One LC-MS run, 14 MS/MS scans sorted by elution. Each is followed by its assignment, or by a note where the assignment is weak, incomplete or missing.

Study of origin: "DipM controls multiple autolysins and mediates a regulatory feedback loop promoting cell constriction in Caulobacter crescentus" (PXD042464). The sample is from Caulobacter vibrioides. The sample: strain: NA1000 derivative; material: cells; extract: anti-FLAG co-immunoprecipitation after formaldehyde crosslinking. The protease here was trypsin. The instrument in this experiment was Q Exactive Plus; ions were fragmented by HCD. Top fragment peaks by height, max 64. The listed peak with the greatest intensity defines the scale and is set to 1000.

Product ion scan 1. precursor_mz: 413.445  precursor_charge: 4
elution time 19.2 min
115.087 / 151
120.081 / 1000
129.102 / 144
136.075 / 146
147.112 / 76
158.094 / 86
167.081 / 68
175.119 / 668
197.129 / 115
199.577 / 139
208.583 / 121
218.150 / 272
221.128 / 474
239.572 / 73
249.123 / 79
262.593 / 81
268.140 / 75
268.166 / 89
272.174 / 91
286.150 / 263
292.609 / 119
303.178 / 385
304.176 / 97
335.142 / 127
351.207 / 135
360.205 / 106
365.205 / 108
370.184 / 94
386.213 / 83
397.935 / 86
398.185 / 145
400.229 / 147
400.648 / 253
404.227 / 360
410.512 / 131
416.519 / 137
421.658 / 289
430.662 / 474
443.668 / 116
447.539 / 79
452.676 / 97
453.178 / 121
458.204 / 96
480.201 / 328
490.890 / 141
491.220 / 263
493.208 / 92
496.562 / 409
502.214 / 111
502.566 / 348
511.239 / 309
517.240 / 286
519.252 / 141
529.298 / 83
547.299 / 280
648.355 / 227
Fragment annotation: 120.081 = imm(F), 175.119 = y1, 221.128 = a2, 303.178 = y2, 404.227 = y3, 517.240 = y12+++, 547.299 = int(FRDK), 286.150 = y2-NH3, 648.355 = b5, 400.229 = int(RDK), 519.252 = y4, 416.519 = b10+++, 443.668 = y7-H2O++, 502.214 = y8++, 365.205 = b6-H2O++, 304.176 = int(FR), 452.676 = y7++, 493.208 = y8-H2O++, 158.094 = y1-NH3, 386.213 = y3-H2O, 249.123 = b2
Candidate peptides:
1. TFRDKVFEADTQR, carrying a calcium ion in place of two protons (+37.947 Da) at an undetermined site | fairly confident, 90%

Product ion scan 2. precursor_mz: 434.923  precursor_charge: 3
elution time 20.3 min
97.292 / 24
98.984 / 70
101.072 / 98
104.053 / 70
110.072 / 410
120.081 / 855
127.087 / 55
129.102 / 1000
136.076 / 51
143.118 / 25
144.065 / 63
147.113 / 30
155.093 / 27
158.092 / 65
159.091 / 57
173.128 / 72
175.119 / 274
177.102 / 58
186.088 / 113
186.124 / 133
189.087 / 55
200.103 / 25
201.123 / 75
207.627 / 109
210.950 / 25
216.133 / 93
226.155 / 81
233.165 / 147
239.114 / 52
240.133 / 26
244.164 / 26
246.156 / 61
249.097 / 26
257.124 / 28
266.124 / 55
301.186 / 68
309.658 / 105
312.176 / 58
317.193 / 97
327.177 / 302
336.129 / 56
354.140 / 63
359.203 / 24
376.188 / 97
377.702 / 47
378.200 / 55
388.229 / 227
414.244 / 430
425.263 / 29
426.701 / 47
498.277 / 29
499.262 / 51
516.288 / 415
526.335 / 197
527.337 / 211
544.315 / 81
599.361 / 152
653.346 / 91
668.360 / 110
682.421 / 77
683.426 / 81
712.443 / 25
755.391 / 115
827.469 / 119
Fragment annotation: 120.081 = imm(F), 414.244 = y4, 175.119 = y1, 599.361 = y6, 827.469 = y8, 207.627 = y4++, 317.193 = y3, 376.188 = int(FID), 216.133 = b2, 544.315 = y10++, 158.092 = y1-NH3, 246.156 = y2, 240.133 = int(PAA), 712.443 = y7
Candidate peptides:
1. SKFIDIGKPAAR | confident, 98%
Modifications: none
Share of listed intensity explained: 31%

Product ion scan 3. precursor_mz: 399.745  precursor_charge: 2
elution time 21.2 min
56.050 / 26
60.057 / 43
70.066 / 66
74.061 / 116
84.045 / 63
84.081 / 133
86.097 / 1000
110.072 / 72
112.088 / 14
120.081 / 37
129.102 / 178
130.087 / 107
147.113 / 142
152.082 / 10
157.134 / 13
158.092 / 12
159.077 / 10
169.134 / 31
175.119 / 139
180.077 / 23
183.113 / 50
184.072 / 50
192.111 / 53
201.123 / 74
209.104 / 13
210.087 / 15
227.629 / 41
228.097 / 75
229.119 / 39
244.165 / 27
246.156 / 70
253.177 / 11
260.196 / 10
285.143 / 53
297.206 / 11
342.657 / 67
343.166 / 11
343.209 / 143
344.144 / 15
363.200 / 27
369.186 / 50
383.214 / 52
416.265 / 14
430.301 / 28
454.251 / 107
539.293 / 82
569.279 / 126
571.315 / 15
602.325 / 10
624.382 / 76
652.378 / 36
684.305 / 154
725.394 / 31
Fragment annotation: none
Candidate peptides: unassigned

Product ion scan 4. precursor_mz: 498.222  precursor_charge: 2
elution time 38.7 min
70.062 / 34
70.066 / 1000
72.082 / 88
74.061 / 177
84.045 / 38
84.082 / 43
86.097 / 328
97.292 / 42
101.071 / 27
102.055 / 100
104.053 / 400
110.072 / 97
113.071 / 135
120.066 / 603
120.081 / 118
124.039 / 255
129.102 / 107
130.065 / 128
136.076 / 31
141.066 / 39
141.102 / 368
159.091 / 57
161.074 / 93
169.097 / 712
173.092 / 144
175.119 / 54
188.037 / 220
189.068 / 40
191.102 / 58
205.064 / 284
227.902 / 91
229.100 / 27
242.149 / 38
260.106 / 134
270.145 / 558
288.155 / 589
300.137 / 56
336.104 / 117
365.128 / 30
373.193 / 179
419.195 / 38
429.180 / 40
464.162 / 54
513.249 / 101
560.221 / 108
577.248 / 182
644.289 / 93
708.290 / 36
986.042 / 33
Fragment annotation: 70.066 = imm(P), 169.097 = int(PA), 120.066 = y1, 288.155 = y3, 270.145 = y3-H2O, 104.053 = imm(M), 141.102 = int(PA-CO), 86.097 = imm(L/I), 205.064 = b2, 577.248 = b5, 373.193 = int(MQL), 74.061 = imm(T), 173.092 = y2-H2O, 260.106 = int(MQ), 336.104 = b3, 560.221 = b5-NH3, 513.249 = b5-CH4SO, 102.055 = y1-H2O, 644.289 = b6-CH4SO, 191.102 = y2, 300.137 = int(MPA), 464.162 = b4, 141.066 = b2-CH4SO, 84.045 = imm(Q-NH3), 419.195 = y4, 242.149 = int(QL), 708.290 = b6, 229.100 = int(MP), 101.071 = imm(Q)
Candidate peptides:
1. GM(ox)MQLMPAT | fairly confident, 90%
2. GMM(ox)QLMPAT | doubtful, 5%
Positional isomers that this scan does not fully resolve.
Modifications: oxidation on M2
Share of listed intensity explained: 79%

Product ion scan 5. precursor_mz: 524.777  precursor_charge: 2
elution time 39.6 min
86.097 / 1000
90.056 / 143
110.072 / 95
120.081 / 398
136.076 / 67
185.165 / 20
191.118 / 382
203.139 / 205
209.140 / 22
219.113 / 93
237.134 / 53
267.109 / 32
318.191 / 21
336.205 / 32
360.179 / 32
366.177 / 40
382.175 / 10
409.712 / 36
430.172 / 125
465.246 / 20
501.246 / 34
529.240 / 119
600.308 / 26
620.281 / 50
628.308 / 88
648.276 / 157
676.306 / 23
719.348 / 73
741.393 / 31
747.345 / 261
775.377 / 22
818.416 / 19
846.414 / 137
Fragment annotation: 86.097 = imm(L/I), 120.081 = imm(F), 191.118 = a2, 747.345 = b6, 203.139 = y2, 648.276 = b5, 90.056 = y1, 846.414 = b7, 430.172 = int(YEH), 529.240 = int(YEHV), 110.072 = imm(H), 219.113 = b2, 719.348 = a6, 136.076 = imm(Y), 237.134 = int(HV), 620.281 = a5, 366.177 = int(EHV), 336.205 = int(HVV), 267.109 = int(EH), 209.140 = int(HV-CO), 465.246 = int(EHVV), 818.416 = a7, 382.175 = b3
Candidate peptides:
1. AFYEHVVIA | confident, 98%
Modifications: none
Share of listed intensity explained: 91%

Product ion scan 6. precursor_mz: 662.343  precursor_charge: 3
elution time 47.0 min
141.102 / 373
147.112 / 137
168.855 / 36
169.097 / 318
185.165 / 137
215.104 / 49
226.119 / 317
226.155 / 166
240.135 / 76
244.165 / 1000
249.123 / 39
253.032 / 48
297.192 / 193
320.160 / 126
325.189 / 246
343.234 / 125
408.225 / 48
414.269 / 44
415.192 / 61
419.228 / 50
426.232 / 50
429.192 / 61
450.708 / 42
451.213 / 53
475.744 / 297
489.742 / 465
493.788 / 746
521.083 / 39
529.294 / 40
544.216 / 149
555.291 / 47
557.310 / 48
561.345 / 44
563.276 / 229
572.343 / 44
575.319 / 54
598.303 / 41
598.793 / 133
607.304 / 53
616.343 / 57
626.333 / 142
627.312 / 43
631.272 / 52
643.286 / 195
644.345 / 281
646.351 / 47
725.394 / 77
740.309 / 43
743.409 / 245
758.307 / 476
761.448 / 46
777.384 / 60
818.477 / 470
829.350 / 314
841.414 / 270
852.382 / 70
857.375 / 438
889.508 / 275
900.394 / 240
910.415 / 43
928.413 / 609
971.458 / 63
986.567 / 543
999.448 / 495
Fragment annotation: 244.165 = y2, 493.788 = y10++, 928.413 = b9, 986.567 = y10, 999.448 = b10, 758.307 = b7, 818.477 = y8, 857.375 = b8, 141.102 = int(AP-CO), 169.097 = int(AP), 226.119 = int(PAG), 889.508 = y9, 325.189 = int(PAGV), 643.286 = b6, 226.155 = y2-H2O, 544.216 = b5, 147.112 = y1, 320.160 = int(TFA), 343.234 = y3, 240.135 = int(AAP), 971.458 = a10, 429.192 = b4, 777.384 = b16-H2O++, 419.228 = int(VTFA), 426.232 = int(PAGVT), 215.104 = int(DV), 761.448 = y7, 414.269 = y4, 561.345 = y5, 910.415 = b9-H2O, 740.309 = b7-H2O, 249.123 = int(TF)
Candidate peptides:
1. GFSHDVDVAAPAGVTFAVPK | confident, 99%
Modifications: none
Share of listed intensity explained: 67%

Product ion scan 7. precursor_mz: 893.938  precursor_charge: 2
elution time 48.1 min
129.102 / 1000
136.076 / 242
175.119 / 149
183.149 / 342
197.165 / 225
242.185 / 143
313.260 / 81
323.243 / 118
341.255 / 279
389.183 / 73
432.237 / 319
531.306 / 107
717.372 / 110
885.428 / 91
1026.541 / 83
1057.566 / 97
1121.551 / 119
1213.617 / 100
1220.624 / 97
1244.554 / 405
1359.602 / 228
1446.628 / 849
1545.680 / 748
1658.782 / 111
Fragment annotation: 1446.628 = y13, 1545.680 = y14, 1244.554 = y11, 432.237 = y3, 341.255 = b3, 1359.602 = y12, 175.119 = y1, 242.185 = b2, 323.243 = b3-H2O, 1658.782 = y15, 717.372 = y5, 531.306 = y4, 885.428 = y7, 313.260 = a3
Candidate peptides:
1. KIVSDGNGMN(-nh3)AWVAWR | tentative, 55%
2. KIVSDGN(-nh3)GMNAWVAWR | doubtful, 15%
Positional isomers that this scan does not fully resolve.

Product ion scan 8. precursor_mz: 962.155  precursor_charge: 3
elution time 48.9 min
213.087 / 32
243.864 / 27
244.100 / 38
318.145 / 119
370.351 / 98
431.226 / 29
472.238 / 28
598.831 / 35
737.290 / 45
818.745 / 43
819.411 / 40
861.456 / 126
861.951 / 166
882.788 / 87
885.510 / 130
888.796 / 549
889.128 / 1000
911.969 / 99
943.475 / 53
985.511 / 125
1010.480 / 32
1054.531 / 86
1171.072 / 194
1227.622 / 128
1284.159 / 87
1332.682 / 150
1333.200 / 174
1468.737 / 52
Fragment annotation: 889.128 = y24+++ isotope, 888.796 = y24+++, 1171.072 = y21++, 861.951 = y16++ isotope, 1332.682 = y24++, 1227.622 = y22++, 861.456 = y16++, 985.511 = y18++, 318.145 = b3, 911.969 = y17++, 1284.159 = y23++, 1468.737 = y14, 431.226 = b4
Candidate peptides:
1. GYPLLD(-h2o)HHFTPRPGAAETAFVYSISR | doubtful, 35%

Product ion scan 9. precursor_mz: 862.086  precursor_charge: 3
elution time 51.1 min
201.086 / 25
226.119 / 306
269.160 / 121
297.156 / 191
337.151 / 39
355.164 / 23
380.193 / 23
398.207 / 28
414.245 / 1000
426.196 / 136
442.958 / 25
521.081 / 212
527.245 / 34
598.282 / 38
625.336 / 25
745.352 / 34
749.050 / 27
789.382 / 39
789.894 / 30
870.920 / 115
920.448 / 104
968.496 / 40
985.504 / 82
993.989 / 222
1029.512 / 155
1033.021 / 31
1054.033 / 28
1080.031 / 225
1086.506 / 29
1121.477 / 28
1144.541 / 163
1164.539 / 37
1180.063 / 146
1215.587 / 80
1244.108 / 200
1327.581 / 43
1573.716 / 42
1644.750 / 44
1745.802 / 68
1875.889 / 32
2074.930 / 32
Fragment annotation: 414.245 = y4, 226.119 = b3, 1080.031 = y19++, 993.989 = y17++, 1244.108 = y23++, 297.156 = b4, 1144.541 = y20++, 1029.512 = y18++, 1180.063 = y21++, 426.196 = b5, 269.160 = a4, 870.920 = y15++, 920.448 = y16++, 1215.587 = y22++, 789.382 = y14++, 598.282 = b7, 527.245 = b6, 745.352 = b8, 789.894 = b15++, 201.086 = int(AE), 355.164 = int(DPAA)
Candidate peptides:
1. PGAAETAFVYSISRQESNFDPAAR | confident, 99%
Modifications: none
Share of listed intensity explained: 79%

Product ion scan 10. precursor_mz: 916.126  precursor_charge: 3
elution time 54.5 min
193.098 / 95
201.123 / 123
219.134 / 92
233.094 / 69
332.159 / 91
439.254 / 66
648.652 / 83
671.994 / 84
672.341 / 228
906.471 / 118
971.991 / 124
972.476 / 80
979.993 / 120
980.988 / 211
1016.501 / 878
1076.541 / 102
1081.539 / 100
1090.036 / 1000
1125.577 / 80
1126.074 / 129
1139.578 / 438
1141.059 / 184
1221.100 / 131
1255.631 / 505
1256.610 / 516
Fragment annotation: 1090.036 = b20++, 1016.501 = y9, 1255.631 = b23-H2O++, 1139.578 = b21++, 980.988 = b18++, 1221.100 = b22++, 971.991 = b18-H2O++, 201.123 = y2-H2O, 1081.539 = b20-NH3++, 193.098 = a2, 219.134 = y2, 972.476 = b18-NH3++, 439.254 = int(PLLD)
Candidate peptides:
1. GYPLLDHHFTPRPGAAETAFVYSIS | fairly confident, 90%
Modifications: none
Share of listed intensity explained: 68%

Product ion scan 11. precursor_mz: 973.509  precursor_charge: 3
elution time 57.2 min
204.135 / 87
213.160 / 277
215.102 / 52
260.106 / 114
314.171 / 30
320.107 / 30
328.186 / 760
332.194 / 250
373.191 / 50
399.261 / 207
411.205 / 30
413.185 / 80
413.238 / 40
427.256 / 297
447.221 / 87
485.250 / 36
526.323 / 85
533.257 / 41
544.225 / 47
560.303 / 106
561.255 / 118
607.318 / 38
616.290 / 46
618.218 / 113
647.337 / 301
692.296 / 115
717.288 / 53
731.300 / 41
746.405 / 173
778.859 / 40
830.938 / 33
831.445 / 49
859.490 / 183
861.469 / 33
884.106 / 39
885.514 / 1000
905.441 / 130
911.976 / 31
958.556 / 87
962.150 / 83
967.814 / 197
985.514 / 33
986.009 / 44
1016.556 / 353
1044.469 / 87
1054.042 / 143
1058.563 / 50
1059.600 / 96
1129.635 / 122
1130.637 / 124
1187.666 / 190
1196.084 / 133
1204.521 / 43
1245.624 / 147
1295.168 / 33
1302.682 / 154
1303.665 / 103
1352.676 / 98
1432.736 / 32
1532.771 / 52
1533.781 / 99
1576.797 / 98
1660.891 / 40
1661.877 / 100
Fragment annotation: 328.186 = b3, 647.337 = y7, 427.256 = b4, 213.160 = b2, 332.194 = y4, 399.261 = a4, 1187.666 = y13, 859.490 = y9, 746.405 = y8, 1302.682 = y14, 1245.624 = y24++, 1196.084 = y23++, 1130.637 = y12, 260.106 = int(VC(cam)), 560.303 = y6, 1533.781 = y16 isotope, 1352.676 = y26++, 1059.600 = y11, 958.556 = y10, 447.221 = y5, 204.135 = y2, 1044.469 = b9, 526.323 = b5, 215.102 = int(DV), 1532.771 = y16, 1058.563 = y21++, 831.445 = y17++ isotope, 986.009 = y20-NH3++, 1660.891 = y17, 1295.168 = y25++, 830.938 = y17++, 314.171 = int(DVV)
Candidate peptides:
1. VLDVVC(cam)DQDVIKTEN(deam)GATVLVSLDGAGK with an M+2 precursor | fairly confident, 90%
Modifications: carbamidomethylation on C6 and deamidation on N15
Share of listed intensity explained: 57%

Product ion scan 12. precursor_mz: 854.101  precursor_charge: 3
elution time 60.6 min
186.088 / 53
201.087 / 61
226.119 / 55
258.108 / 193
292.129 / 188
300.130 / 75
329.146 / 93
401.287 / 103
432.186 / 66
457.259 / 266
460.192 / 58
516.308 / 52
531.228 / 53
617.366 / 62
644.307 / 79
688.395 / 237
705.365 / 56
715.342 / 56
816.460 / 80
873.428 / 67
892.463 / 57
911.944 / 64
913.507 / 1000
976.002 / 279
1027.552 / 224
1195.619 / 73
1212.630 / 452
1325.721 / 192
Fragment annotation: 913.507 = y8, 1212.630 = y11, 457.259 = y8++, 688.395 = y6, 1027.552 = y9, 258.108 = b3, 1325.721 = y12, 292.129 = int(YQ), 401.287 = y3, 329.146 = b4, 816.460 = y7, 644.307 = b7, 300.130 = int(GQN), 1195.619 = y11-NH3, 873.428 = b10, 617.366 = y5, 201.087 = b2, 460.192 = b5, 715.342 = b8, 226.119 = int(PQ), 531.228 = b6, 186.088 = int(GQ), 516.308 = y4
Candidate peptides:
1. AEGAMALASAYQAIGQNPQATDLIR | confident, 99%
Modifications: none
Share of listed intensity explained: 88%

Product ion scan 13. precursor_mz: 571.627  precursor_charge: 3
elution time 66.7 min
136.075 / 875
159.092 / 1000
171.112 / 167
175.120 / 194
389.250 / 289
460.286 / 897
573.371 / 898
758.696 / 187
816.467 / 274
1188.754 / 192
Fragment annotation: 159.092 = imm(W), 573.371 = y5, 460.286 = y4, 136.075 = imm(Y), 389.250 = y3, 816.467 = y7, 175.120 = y1, 171.112 = b2
Candidate peptides:
1. VAESEFYAGWIALTR | fairly confident, 90%
Modifications: none
Share of listed intensity explained: 92%

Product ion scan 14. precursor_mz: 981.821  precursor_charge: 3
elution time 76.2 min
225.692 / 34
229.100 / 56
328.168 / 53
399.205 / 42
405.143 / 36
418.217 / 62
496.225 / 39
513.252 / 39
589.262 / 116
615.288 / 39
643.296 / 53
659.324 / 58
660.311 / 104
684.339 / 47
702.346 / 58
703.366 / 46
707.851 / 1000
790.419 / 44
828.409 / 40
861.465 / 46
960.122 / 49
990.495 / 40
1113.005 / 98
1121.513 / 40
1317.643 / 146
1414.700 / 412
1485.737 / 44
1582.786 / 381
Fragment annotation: none
Candidate peptides: no peptide assigned